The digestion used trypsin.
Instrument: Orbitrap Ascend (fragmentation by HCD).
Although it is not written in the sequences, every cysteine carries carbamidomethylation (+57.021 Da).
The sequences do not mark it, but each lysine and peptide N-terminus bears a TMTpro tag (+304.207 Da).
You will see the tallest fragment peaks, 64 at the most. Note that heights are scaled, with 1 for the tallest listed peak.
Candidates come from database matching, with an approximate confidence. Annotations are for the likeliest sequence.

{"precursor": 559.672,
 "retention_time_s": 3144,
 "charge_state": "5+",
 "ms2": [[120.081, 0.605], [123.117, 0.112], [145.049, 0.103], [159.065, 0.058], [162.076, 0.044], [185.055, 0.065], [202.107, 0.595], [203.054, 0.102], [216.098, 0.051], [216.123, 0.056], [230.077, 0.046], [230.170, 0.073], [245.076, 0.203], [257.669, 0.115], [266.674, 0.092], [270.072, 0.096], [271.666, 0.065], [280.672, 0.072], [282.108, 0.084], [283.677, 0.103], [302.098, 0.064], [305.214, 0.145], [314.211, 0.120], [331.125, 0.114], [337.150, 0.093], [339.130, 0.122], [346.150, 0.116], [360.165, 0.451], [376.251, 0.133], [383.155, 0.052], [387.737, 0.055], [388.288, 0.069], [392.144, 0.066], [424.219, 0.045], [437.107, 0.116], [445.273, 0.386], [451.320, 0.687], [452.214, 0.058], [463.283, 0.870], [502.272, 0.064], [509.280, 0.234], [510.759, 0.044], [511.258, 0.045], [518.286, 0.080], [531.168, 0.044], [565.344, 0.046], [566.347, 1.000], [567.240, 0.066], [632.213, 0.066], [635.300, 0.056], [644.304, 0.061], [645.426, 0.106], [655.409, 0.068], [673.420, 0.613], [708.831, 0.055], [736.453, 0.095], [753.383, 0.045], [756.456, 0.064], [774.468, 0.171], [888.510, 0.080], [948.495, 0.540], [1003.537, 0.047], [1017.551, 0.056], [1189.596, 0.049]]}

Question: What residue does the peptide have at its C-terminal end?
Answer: K, lysine.

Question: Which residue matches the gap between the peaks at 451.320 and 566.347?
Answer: Peak-to-peak difference 115.027; matches aspartate (D), residue mass 115.027.

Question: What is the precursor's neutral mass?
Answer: Mass (neutral) 2793.324 Da, computed as (m/z − 1.00728) × 5.

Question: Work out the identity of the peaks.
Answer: {"y2+": 566.347, "b2+": 463.283, "y1+": 451.320, "b4+": 673.420, "imm. F": 120.081, "b2-H2O+": 445.273, "y7-H3PO4++": 509.280, "int. ED": 245.076, "b5+": 774.468, "tag ion": 305.214, "b1+": 376.251, "int. PS[+79.9663]DG": 437.107, "int. TND": 331.125, "a4+": 645.426, "y2++": 283.677, "y4+": 736.453, "b6+": 888.510, "b4-H2O+": 655.409, "int. DEF": 392.144, "int. DGE": 302.098, "b5-H2O+": 756.456, "y7-H3PO4+": 1017.551, "int. TN": 216.098, "b9+": 1189.596, "b7+": 1003.537, "int. ND": 230.077}

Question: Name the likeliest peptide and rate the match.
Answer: ASPITNDGEDEFVPS[+79.9663]DGLDK (confidence 0.99)